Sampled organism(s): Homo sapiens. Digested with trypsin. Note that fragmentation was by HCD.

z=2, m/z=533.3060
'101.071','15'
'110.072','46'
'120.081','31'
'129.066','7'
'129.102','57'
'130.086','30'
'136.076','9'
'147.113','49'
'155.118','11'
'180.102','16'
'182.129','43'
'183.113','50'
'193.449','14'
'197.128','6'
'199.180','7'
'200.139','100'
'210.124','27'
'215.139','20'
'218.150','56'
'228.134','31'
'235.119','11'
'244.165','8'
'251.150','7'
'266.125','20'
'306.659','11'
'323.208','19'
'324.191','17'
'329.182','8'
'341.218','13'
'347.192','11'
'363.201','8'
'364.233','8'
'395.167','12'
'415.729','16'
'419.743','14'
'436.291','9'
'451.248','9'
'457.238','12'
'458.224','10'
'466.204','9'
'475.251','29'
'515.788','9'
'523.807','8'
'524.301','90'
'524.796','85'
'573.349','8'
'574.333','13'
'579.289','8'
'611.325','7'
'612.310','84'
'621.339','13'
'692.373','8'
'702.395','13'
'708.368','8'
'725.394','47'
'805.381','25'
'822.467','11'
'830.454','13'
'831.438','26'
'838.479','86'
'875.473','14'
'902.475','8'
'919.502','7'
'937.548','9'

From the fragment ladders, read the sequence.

The neutral mass of the precursor (m/z 533.3060, 2+) is 1064.597 Da.

y series, read from the C-terminus, beginning at water plus a proton (19.018):
y1 147.113: +128.095 = K
y2 218.150: +71.037 = A
y3 347.192: +129.042 = tentatively E
y4 475.251: +128.059 = Q
y5 612.310: +137.059 = H
y6 725.394: +113.084 = L/I
y7 838.479: +113.085 = L/I
y8 937.548: +99.069 = V
Subtracting the last y ion from MH+: 128.06 = Q

Start at 1.007 (a proton) and follow the b series from the N-terminus:
b2 228.134: +227.127 = perhaps A + R, or L/I + N, or Q + V (order unknown)
b3 341.218: +113.084 = L/I
b(n) 919.502: +578.284 = a gap, not read here
(MH+ - H2O) less the final b ion: 128.09 = K

From these steps alone: QVLLHQ[129.042 Da]AK. L stands for leucine or isoleucine, which have the same mass.

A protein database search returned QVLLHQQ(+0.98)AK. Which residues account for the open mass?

Q(+0.98) weighs 129.043, for the gap of 129.042.
Total: 1064.598 Da calculated, 1064.597 Da from the precursor.

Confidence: highly likely, 95%
Peak annotations: 101.071: a1, 110.072: imm H, 129.102: y1-H2O, 130.086: y1-NH3, 147.113: y1, 200.139: a2, 210.124: b2-H2O, 218.150: y2, 228.134: b2, 251.150: int LH, 266.125: int HQ, 306.659: y5++, 323.208: b3-H2O, 324.191: b3-NH3, 329.182: y3-H2O, 341.218: b3, 347.192: y3, 363.201: y6++, 364.233: int LLH, 395.167: int HQQ(+0.98), 415.729: b7-H2O++, 419.743: y7++, 436.291: b4-H2O, 451.248: b8-H2O++, 457.238: y4-H2O, 458.224: y4-NH3, 466.204: int HQQ(+0.98)A, 475.251: y4, 524.301: p-H2O++, 524.796: p-NH3++, 573.349: b5-H2O, 574.333: b5-NH3, 612.310: y5, 702.395: b6-NH3, 708.368: y6-NH3, 725.394: y6, 830.454: b7-H2O, 831.438: b7-NH3, 838.479: y7, 902.475: b8-NH3, 919.502: b8, 937.548: y8